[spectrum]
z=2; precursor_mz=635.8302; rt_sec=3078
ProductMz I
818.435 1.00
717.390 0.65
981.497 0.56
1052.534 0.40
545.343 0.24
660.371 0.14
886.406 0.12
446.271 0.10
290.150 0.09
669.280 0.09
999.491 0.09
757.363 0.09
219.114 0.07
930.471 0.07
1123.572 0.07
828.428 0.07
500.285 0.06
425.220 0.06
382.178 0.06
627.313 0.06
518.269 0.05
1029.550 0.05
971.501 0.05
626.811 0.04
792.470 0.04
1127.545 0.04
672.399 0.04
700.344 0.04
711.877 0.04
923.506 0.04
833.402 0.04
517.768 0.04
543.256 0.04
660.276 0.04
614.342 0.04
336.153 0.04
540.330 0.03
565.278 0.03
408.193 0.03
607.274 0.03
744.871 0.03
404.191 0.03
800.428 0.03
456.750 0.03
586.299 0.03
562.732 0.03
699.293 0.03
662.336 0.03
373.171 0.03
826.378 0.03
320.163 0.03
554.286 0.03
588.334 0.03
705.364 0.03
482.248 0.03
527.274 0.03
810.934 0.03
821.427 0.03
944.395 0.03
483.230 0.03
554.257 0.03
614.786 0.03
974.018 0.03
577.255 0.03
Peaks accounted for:
- b2, 219.114
- b3, 290.150
- internal AYT, 336.153
- internal TGDV, 373.171
- y4, 446.271
- y9-H2O++, 482.248
- y10-H2O++, 517.768
- y5, 545.343
- b5, 554.257
- precursor-H2O++, 626.811
- precursor-NH3++, 627.313
- y6, 660.371
- y7, 717.390
- y8-H2O, 800.428
- y8, 818.435
- y9, 981.497
- y10, 1052.534
- y11, 1123.572
Best match: FAAYTGDVSALR (confident)
Elemental formula: C57H87N15O18
Monoisotopic mass: 1269.6354 Da
Precursor mass error: +8.3 ppm
Intensity explained: 64%
Bonds covered: 8 of 11
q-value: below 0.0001
Species: Homo sapiens
Precursor neutral mass: 1269.646 Da
Peptide ends: one end was not made by the enzyme
Order not fixed by the main ion series: S9-R12

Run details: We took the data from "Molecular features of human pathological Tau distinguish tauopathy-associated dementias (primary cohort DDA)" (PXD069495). The sample comes from Homo sapiens. Sample conditions: material: cerebral cortex; clinical group: chronic traumatic encephalopathy; extract: sarkosyl-insoluble fraction. Digestion was done with trypsin. For these measurements the instrument was timsTOF Pro.